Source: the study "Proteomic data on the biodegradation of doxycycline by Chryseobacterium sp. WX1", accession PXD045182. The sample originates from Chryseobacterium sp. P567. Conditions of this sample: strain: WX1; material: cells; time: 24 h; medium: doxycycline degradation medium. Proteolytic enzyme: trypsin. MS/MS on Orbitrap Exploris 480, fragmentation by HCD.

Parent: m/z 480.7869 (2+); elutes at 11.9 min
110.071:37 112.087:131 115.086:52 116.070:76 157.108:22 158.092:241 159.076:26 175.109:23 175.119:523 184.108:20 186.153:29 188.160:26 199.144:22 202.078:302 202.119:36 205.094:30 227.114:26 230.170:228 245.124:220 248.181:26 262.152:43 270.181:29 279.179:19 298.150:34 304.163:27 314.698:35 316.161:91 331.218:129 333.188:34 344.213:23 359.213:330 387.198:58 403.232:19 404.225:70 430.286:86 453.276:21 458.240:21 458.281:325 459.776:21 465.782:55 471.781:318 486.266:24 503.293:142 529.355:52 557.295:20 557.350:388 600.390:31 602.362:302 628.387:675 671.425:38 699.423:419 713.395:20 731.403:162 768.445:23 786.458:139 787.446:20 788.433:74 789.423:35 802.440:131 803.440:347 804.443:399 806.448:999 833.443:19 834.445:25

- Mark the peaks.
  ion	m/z
y_1 +R	175.119
y_2 +S	262.152
y_3 +A	333.188
y_4 +A	404.225
y_5 +V	503.293
y_6 +V	602.362
b_1 +[TMT6plex]-E	359.213
b_2 +V	458.281
b_3 +V	557.350
b_4 +A	628.387
b_5 +A	699.423
b_6 +S	786.458
y_1-H2O	157.108
y_1-NH3	158.092
y_2-NH3	245.124
y_3-NH3	316.161
y_4-NH3	387.198
y_5-NH3	486.266
b_6-H2O	768.445
a_1	331.218
a_2	430.286
a_3	529.355
a_4	600.390
a_5	671.425
prec-H2O(2+)	471.781
int AS	159.076
int VV	199.144
int VVA	270.181
immonium R-NH3	112.087
tag ion	230.170

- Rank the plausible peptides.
  [TMT6plex]-EVVAASR
ID confidence: near certain
Also possible: none found

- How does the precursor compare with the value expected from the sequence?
  The m/z should be 480.7874 in theory, so the error is -1.1 ppm.

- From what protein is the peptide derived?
  Small ribosomal subunit protein uS7 (rpsG, A0A1Z3W7D7, Chryseobacterium indologenes), residues 125 to 131 (shared; other genes: 1).